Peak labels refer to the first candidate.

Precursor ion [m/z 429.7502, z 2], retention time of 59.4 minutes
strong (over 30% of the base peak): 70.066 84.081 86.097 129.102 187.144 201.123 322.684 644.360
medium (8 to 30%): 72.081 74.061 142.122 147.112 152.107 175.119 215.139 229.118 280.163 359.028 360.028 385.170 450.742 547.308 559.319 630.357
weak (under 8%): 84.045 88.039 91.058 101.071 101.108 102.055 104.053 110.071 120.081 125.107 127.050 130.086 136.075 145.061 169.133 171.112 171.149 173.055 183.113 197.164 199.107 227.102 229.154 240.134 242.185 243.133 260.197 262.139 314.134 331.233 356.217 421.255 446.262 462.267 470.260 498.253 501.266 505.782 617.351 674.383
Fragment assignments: 147.112 [y1+], 260.197 [y2+], 331.233 [y3+], 446.262 [y4+], 547.308 [y5+], 644.360 [y6+], 322.684 [y6++], 215.139 [b2+], 129.102 [y1-H2O+], 130.086 [y1-NH3+], 242.185 [y2-H2O+], 187.144 [a2+], 314.134 [PTD internal], 385.170 [PTDA internal], 498.253 [PTDAL internal], 70.066 [imm(P)], 74.061 [imm(T)], 84.081 [imm(K-NH3)], 86.097 [imm(L/I)], 88.039 [imm(D)], 101.108 [imm(K)]
Candidate: LTPTDALK (secure, 99%)
Mods: none
Monoisotopic mass: 857.4858 Da
Share of listed intensity explained: 59%
Bond coverage: 6 of 7
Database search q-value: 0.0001
Residues the ladder does not order: L1-T2

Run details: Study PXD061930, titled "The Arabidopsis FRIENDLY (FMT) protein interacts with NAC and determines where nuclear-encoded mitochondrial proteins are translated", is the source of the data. The analysed material came from Arabidopsis thaliana. Conditions of this sample: material: seedlings; time: 8 days growth, 6 h biotin labelling; medium: liquid medium; extract: streptavidin-purified biotinylated proteins, on-bead trypsin digest. Digestion enzyme: trypsin. Which instrument? Q Exactive Plus.